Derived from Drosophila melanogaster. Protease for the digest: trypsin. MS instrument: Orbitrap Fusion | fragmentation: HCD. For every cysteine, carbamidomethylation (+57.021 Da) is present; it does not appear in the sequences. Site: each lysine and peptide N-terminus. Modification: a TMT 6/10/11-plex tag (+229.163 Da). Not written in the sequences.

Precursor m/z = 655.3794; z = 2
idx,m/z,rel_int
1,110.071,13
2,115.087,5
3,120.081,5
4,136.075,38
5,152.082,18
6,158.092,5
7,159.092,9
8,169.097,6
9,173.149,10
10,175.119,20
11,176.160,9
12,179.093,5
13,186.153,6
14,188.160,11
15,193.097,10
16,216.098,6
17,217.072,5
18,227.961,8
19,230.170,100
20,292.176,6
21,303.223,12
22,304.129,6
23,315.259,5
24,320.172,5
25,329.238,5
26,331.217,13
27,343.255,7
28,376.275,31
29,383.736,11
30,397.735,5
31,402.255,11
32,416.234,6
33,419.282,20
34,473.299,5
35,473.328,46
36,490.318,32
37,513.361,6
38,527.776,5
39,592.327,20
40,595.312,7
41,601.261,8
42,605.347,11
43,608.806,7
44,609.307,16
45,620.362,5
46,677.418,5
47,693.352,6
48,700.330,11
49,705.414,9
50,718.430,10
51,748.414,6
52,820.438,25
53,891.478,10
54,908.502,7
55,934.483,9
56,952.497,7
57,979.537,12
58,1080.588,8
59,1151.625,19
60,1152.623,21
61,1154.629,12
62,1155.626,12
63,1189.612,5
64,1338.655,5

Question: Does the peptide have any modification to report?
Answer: Affirmative: oxidation to kynurenine on W3.

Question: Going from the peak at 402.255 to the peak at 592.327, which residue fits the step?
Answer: A residue mass of 190.074, that of tryptophan (W) with oxidation to kynurenine, matches the observed gap of 190.072.

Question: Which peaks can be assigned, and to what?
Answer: 159.092 is immonium W, 230.170 is whole tag, 303.223 is a1, 331.217 is b1, 376.275 is y1, 402.255 is b2, 490.318 is y2, 592.327 is b3, 605.347 is y3, 677.418 is a4, 705.414 is b4, 718.430 is y4, 820.438 is b5, 891.478 is y5-NH3, 908.502 is y5, 934.483 is b6, 979.537 is y6

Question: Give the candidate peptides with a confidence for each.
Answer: {"TAW(+3.99)LDNK": "highly likely"}

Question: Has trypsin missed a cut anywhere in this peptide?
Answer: No, none.

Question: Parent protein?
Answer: Peptidyl-prolyl cis-trans isomerase (Cyp1, P25007), residues 182 to 188; the same sequence is also encoded elsewhere (other genes: 1).

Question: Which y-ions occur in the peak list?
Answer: y1, y2, y3, y4, y5 and y6.